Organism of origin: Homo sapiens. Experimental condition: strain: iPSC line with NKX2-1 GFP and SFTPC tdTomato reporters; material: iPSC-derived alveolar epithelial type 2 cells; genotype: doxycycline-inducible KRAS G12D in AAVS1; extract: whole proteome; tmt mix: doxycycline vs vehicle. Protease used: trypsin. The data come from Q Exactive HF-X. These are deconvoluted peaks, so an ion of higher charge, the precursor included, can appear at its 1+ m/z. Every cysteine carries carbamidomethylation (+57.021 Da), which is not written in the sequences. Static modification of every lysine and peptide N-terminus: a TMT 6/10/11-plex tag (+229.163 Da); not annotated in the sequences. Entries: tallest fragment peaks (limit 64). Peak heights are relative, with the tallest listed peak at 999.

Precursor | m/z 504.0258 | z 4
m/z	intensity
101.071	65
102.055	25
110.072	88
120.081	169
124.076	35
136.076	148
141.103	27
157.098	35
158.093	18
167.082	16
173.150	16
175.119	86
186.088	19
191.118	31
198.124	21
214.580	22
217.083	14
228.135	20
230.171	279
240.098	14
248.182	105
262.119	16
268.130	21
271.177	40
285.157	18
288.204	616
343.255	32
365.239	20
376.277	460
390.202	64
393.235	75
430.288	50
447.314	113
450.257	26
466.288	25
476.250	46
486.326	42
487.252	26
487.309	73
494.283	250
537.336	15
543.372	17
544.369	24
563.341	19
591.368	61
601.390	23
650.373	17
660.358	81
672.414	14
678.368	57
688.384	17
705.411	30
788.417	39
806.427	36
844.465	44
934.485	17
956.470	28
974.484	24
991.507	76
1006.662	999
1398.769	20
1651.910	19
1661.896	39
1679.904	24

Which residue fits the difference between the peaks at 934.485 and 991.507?
Gap 57.022: glycine (G), residue mass 57.021.

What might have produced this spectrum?
YTPSQQGVAFNSGAK
Match probability: 0.99
Other candidates: none

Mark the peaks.
376.277 (y1+); 447.314 (y2+); 591.368 (y4+); 705.411 (y5+); 393.235 (b1+); 494.283 (b2+); 678.368 (b4+); 806.427 (b5+); 934.485 (b6+); 991.507 (b7+); 430.288 (y2-NH3+); 486.326 (y3-H2O+); 487.309 (y3-NH3+); 688.384 (y5-NH3+); 660.358 (b4-H2O+); 788.417 (b5-H2O+); 974.484 (b7-NH3+); 365.239 (a1+); 466.288 (a2+); 563.341 (a3+); 650.373 (a4+); 228.135 (GVA internal); 285.157 (QGV internal); 101.071 (imm Q); 120.081 (imm F); 136.076 (imm Y); 230.171 (whole tag)

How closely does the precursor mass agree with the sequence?
m/z (calc) = 504.0256; error = +0.4 ppm.

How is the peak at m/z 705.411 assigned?
What appears at m/z 705.411 is y5+, namely the last 5 residues (NSGAK), charge 1+.

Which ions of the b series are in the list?
b1, b2, b4, b5, b6 and b7.

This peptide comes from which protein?
SNW domain-containing protein 1 (SNW1, Q13573), residues 179 to 193.